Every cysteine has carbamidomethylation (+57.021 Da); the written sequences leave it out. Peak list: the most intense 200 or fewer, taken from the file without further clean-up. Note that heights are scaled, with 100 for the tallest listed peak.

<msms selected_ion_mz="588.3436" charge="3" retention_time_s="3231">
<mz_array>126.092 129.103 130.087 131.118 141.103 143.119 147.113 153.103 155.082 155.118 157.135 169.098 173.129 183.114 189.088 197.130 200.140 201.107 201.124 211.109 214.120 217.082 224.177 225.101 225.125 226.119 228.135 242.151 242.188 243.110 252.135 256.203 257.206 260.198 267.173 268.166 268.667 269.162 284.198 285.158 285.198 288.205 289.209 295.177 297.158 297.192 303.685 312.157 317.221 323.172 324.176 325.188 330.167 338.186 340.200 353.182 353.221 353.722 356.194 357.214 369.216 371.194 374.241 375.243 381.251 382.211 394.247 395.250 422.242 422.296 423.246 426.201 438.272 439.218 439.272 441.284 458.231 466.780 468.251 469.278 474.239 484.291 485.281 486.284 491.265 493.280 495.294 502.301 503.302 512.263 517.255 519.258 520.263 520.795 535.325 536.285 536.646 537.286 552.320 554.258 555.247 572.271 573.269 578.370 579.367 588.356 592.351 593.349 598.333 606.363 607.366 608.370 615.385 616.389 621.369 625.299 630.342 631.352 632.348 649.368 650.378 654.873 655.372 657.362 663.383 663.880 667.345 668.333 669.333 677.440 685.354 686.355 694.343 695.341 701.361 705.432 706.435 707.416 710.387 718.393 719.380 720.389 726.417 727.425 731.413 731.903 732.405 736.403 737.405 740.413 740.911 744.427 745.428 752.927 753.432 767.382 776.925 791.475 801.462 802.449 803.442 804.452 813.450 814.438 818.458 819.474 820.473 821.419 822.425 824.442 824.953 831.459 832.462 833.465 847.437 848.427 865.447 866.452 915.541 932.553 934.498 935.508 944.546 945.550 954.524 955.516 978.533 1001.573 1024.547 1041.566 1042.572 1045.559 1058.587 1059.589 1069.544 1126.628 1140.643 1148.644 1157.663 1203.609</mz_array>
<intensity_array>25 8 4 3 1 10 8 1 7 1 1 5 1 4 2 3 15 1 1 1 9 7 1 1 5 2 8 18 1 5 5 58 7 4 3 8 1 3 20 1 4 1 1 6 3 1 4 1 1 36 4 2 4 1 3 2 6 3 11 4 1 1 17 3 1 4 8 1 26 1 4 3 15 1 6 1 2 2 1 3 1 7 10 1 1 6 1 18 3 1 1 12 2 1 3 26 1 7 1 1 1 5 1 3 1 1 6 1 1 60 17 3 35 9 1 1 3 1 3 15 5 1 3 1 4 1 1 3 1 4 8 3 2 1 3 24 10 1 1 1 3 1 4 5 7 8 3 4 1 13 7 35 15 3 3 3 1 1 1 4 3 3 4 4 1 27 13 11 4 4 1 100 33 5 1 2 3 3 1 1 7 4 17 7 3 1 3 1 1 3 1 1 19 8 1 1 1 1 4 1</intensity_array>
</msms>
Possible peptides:
1) [Acetyl]-KLPGPAVNLSEIQNIK (almost certain)
Molecular formula: C79H135N21O24
Precursor mass error: +5.7 ppm
Intensity explained: 77%
Cleavages seen: 14 of 15
Species: Homo sapiens
Measured neutral mass: 1762.009 Da
Stretches of unproven order: K1-L2
Peak labels: 129.103 y(1)-H2O | 130.087 y(1)-NH3 | 141.103 PA-CO internal | 143.119 a(1) | 147.113 y(1) | 155.082 PG internal | 169.098 PA internal | 173.129 LS-CO internal | 183.114 LS-H2O internal | 189.088 SE-CO internal | 200.140 NL-CO internal | 201.124 LS internal | 214.120 VN internal | 217.082 SE internal | 226.119 GPA internal | 228.135 NL internal | 242.151 IQ internal | 242.188 y(2)-H2O | 243.110 QN internal | 252.135 PGP internal | 256.203 a(2) | 257.206 a(2) 13C | 260.198 y(2) | 267.173 b(2)-NH3 | 268.166 b(5) 2+ | 268.667 b(5) 2+ 13C | 284.198 b(2) | 285.158 AVN internal | 303.685 b(6) 2+ | 312.157 LSE-H2O internal | 323.172 PGPA internal | 324.176 PGPA internal 13C | 325.188 GPAV internal | 330.167 LSE internal | 353.182 EIQ-H2O internal | 353.221 b(7) 2+ | 353.722 b(7) 2+ 13C | 356.194 IQN internal | 357.214 y(3)-NH3 | 371.194 EIQ internal | 374.241 y(3) | 375.243 y(3) 13C | 381.251 b(3) | 382.211 PAVN internal | 422.242 PGPAV internal | 423.246 PGPAV internal 13C | 438.272 b(4) | 439.272 b(4) 13C | 466.780 b(9) 2+ | 469.278 IQNI internal | 484.291 y(4)-H2O | 495.294 PAVNL internal | 502.301 y(4) | 503.302 y(4) 13C | 520.795 y(9)-H2O 2+ | 535.325 b(5) | 536.285 PGPAVN internal | 537.286 PGPAVN internal 13C | 578.370 a(6) | 606.363 b(6) | 607.366 b(6) 13C | 608.370 b(6) 13C2 | 615.385 y(5) | 616.389 y(5) 13C | 663.383 y(12) 2+ | 663.880 y(12) 2+ 13C | 677.440 a(7) | 705.432 b(7) | 706.435 b(7) 13C | 726.417 y(6)-H2O | 731.413 y(14)-H2O 2+ | 731.903 y(14)-NH3 2+ | 732.405 y(14)-NH3 2+ 13C | 740.413 y(14) 2+ | 740.911 y(14) 2+ 13C | 744.427 y(6) | 745.428 y(6) 13C | 791.475 a(8) | 801.462 b(8)-H2O | 802.449 b(8)-NH3 | 813.450 y(7)-H2O | 814.438 y(7)-NH3 | 819.474 b(8) | 820.473 b(8) 13C | 831.459 y(7) | 832.462 y(7) 13C | 833.465 y(7) 13C2 | 915.541 b(9)-NH3 | 932.553 b(9) | 944.546 y(8) | 945.550 y(8) 13C | 1001.573 b(10)-H2O | 1041.566 y(9)-NH3 | 1042.572 y(9)-NH3 13C | 1058.587 y(9) | 1059.589 y(9) 13C | 1148.644 b(11) | 1157.663 y(10)

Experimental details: The sample comes from Homo sapiens. For digestion, trypsin was used. The spectra were recorded with HCD fragmentation.